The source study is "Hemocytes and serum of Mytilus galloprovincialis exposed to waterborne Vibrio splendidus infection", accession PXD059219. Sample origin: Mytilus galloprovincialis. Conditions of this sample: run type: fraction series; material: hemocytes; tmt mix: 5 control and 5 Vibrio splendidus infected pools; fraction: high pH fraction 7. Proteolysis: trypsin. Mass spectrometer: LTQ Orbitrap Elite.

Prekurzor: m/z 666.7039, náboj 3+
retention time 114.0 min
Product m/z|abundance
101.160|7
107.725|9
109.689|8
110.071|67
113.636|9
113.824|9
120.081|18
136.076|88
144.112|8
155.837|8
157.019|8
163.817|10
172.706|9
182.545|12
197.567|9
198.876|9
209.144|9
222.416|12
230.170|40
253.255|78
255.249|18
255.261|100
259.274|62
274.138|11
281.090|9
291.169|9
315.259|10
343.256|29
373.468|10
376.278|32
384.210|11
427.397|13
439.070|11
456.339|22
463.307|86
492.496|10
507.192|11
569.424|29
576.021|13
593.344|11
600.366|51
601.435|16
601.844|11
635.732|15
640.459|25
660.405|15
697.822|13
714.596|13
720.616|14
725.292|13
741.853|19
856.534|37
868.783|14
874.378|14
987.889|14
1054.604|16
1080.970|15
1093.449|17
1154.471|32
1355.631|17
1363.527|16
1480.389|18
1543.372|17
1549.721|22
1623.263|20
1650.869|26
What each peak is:
m/z 376.278: y1
m/z 463.307: y2
m/z 600.366: y3
m/z 343.256: b1
m/z 456.339: b2
m/z 569.424: b3
m/z 640.459: b4
m/z 856.534: b6
m/z 1054.604: b8-18
m/z 315.259: a1
m/z 110.071: imm(H)
m/z 136.076: imm(Y)
m/z 230.170: tag ion
Shortlist:
* (tmt)-LILATDESYYHSK(tmt) - 99%
Chemical formula: C86[13C]8H146N18[15N]2O27; Calculated monoisotopic mass: 1997.0875 Da; Error: +1.2 ppm; Cleavages seen: 8 of 12; From protein: MACPF domain containing protein (macp, G0YL88); Location: 214-226; Protein's organism: Mytilus galloprovincialis; Observed mass: 1997.090 Da; Residues the ladder does not order: T5-D6, E7-Y10